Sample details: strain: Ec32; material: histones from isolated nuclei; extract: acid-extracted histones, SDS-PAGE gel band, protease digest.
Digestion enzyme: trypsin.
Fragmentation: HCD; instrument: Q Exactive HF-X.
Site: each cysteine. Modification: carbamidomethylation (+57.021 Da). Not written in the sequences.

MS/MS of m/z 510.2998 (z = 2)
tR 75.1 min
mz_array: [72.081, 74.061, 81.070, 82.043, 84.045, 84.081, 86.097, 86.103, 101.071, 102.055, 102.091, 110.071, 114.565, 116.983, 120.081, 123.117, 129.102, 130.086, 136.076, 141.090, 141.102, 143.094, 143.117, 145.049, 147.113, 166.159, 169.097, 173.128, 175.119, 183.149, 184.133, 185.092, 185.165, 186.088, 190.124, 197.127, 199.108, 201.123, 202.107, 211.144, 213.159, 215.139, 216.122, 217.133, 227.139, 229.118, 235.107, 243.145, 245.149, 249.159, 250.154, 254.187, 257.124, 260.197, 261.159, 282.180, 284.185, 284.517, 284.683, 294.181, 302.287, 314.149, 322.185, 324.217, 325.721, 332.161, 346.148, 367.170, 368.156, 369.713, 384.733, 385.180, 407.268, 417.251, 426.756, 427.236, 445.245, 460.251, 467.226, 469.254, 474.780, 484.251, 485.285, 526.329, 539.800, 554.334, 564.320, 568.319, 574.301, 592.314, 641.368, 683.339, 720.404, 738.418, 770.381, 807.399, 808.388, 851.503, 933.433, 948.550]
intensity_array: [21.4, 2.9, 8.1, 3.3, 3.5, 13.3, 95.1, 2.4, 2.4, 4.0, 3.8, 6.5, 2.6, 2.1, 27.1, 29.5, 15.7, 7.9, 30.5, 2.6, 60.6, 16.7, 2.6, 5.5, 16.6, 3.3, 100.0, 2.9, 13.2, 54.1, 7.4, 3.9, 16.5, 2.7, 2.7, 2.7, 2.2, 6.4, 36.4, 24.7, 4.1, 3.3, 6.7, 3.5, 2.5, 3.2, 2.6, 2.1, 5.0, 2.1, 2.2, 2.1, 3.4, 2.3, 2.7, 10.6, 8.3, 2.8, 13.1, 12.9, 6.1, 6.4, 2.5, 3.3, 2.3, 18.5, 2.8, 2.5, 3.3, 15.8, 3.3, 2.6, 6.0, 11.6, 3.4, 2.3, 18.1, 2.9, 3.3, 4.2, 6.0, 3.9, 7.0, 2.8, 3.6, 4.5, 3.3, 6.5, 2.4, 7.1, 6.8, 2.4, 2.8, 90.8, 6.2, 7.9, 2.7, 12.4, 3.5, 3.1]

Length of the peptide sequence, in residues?
Peptide length = 9 residues.

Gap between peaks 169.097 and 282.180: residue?
The gap is 113.083, which matches leucine or isoleucine (L/I), residue mass 113.084.

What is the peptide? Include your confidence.
* APLPSFLFK (almost certain)

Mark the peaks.
ion	m/z
b2	169.097
imm. L/I	86.097
y6	738.418
a2	141.102
int. PL-CO	183.149
imm. F	120.081
int. PL	211.144
int. PSF	332.161
int. LPSF	445.245
y1	147.113
y6(2+)	369.713
y1-H2O	129.102
imm. K-NH3	84.081
y2	294.181
y7	851.503
y7-H2O(2+)	417.251
b3	282.180
y1-NH3	130.086
int. PSFLF	592.314
y5	641.368
int. PSF-H2O	314.149
y8(2+)	474.780
y3	407.268
y4	554.334
int. PS	185.092
y8	948.550
y6-H2O	720.404
int. FL	261.159
int. SF	235.107
a3	254.187
Probable co-eluting peptide: QAGQVLYSDVFFR, charge 3, m/z 510.60; its peaks: y1 175.119, b3 257.124, y2 322.185, b4 385.180, y3 469.254, b5 484.251, y6 770.381